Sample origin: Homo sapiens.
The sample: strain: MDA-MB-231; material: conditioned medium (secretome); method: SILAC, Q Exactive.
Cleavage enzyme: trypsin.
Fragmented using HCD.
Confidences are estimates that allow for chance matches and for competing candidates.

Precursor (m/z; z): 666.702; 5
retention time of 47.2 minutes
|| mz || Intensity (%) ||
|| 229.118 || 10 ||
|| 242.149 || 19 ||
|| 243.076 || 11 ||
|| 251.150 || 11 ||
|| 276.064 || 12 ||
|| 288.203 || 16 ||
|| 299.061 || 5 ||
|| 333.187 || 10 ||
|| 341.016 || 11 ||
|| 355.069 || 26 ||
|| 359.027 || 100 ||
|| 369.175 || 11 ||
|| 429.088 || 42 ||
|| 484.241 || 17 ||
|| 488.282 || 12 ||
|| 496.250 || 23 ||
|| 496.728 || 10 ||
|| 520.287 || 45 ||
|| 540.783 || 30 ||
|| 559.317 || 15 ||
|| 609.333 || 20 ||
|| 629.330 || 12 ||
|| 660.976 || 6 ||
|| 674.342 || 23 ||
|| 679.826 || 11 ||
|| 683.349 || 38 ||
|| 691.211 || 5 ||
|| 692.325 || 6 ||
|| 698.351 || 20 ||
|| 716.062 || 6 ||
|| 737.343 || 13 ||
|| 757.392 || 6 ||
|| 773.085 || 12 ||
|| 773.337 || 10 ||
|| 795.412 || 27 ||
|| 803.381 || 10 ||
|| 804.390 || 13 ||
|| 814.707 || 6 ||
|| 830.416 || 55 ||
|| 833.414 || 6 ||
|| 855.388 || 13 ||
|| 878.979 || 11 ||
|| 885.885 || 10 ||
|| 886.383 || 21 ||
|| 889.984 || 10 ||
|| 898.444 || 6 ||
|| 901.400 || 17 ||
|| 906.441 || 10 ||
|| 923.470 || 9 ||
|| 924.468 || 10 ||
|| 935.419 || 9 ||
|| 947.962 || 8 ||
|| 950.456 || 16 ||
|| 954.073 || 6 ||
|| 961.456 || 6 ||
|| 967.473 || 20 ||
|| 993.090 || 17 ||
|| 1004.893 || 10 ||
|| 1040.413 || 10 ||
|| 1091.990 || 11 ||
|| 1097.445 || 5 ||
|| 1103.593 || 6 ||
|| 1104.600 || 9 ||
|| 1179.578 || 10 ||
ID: VAALDC(cam)MEEKNQAVC(cam)HDYDIHFYPTFR
Confidence in the match: 90%
Calculated mass: 3328.4740 Da
Matched intensity: 32%
Protein match: Sulfhydryl oxidase 2 (QSOX2, Q6ZRP7)
Precursor neutral mass: 3328.474 Da
Residues whose order the peaks leave open: V1-A3, L4-D5, C6-K10, N11-A13, C15-H16, Y18-D19, P24-R27
Ion assignments: 520.287 y4, 683.349 y5, 830.416 y6, 967.473 y7, 484.241 y7++, 540.783 y8++, 679.826 y10++, 737.343 y11++, 885.885 y13++, 935.419 y14++, 1091.990 y17++, 954.073 y22+++, 242.149 b3, 950.456 y7-NH3, 886.383 y13++ iso1